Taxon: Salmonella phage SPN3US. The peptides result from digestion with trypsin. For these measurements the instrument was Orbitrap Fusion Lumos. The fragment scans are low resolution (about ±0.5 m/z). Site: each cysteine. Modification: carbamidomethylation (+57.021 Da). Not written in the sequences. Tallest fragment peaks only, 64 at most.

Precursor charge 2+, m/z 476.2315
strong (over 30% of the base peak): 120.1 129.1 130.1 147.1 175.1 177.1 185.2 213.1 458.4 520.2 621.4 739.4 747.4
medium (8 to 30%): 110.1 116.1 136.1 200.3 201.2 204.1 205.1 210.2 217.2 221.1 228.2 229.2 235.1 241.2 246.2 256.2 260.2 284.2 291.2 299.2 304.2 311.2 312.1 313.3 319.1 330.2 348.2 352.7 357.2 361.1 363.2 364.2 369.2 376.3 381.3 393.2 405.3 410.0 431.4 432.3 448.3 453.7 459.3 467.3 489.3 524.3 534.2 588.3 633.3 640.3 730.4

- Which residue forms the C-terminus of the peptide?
  K, lysine.

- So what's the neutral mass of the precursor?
  Mass (neutral) 950.448 Da, computed as (m/z − 1.00728) × 2.

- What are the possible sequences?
  GFNIDNSGK 0.99

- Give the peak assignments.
  177.1 [a2], 120.1 [Imm-F], 147.1 [y1], 129.1 [y1-H2O], 747.4 [y7], 520.2 [y5], 405.3 [y4], 633.3 [y6], 205.1 [b2], 730.4 [b7-H2O or y7-NH3], 204.1 [y2], 467.3 [precursor-H2O^2+], 319.1 [b3], 291.2 [y3 or a3]

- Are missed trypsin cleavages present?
  Count: 0.

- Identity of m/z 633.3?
  m/z 633.3 is assigned as y6, that is, the last 6 residues (IDNSGK), charge 1+.